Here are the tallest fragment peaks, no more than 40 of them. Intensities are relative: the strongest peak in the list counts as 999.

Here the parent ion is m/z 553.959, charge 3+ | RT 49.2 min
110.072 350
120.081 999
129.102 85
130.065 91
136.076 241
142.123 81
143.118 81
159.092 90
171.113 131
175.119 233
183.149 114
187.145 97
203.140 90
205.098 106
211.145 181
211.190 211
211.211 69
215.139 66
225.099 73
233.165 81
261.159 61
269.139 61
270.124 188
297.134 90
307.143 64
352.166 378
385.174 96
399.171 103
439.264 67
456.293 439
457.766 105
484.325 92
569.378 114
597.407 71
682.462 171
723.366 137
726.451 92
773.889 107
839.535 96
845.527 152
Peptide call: QWFESHYLLPLAR (strong, 90%)
Modified residues: none
Elemental formula: C80H114N20O19
Bonds covered: 5 of 12
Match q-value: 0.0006
Residues whose order the peaks leave open: Q1-H6, P10-A12
Fragment matches:
120.081  immonium F
456.293  y4
110.072  immonium H
136.076  immonium Y
175.119  y1
211.145  internal-LP
682.462  y6
845.527  y7
569.378  y5
183.149  internal-LP-CO
399.171  b6-H2O^2
297.134  b2-H2O
159.092  immonium W
225.099  internal-SH
439.264  y4-NH3
Probably co-isolated: VAVLELPLVR [z=2] - b2 171.113, y4 484.325, y5 597.407, y6 726.451, y7 839.535

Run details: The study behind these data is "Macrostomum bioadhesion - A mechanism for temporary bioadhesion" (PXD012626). The sample comes from Macrostomum lignano. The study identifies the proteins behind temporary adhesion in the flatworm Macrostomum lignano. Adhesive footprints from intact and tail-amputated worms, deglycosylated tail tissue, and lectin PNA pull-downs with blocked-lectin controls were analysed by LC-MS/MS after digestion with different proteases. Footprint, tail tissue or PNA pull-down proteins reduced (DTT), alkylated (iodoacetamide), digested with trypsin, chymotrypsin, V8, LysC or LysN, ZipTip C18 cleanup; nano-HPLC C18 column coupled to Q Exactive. Conditions of this sample: strain: DV1. The digest was prepared with trypsin. Setup: Q Exactive, HCD.